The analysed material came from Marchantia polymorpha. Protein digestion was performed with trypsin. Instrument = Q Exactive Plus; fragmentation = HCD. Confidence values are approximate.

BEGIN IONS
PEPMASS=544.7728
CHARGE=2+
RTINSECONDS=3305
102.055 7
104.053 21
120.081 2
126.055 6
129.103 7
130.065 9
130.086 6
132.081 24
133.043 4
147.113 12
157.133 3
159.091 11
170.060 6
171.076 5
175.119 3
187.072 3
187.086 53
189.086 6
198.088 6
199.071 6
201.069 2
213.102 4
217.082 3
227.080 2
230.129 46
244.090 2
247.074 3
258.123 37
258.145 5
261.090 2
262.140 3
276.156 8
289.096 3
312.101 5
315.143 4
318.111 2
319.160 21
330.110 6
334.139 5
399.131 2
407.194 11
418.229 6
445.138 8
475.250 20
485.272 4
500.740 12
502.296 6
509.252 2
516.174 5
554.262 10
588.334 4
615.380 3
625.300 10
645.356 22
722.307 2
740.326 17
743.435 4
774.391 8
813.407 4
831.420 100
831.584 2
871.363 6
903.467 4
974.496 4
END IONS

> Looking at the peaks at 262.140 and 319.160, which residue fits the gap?
The peaks are 57.020 apart, matching glycine (G) with residue mass 57.021.

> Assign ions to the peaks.
y1 +K 147.113
y2 +D 262.140
y3 +G 319.160
y4 +V 418.229
y5 +G 475.250
y6 +L 588.334
y7 +G 645.356
y8 +E 774.391
y9 +G 831.420
y10^2 +W 509.252
b2 +AW 258.123
b3 +G 315.143
y1-H2O 129.103
y1-NH3 130.086
y9-H2O 813.407
y10-NH3^2 500.740
a2 230.129
GE internal 187.072
E immonium 102.055
W immonium 159.091

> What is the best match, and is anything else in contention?
AWGEGLGVGDK
Match confidence: firm
Also possible: none
Apparently also in the isolation window: ESMDAFMEK/2 at m/z 544.23, with b2 217.082, y2 276.156, y3 407.194, y4 554.262, y5 625.300, y6 740.326, y7 871.363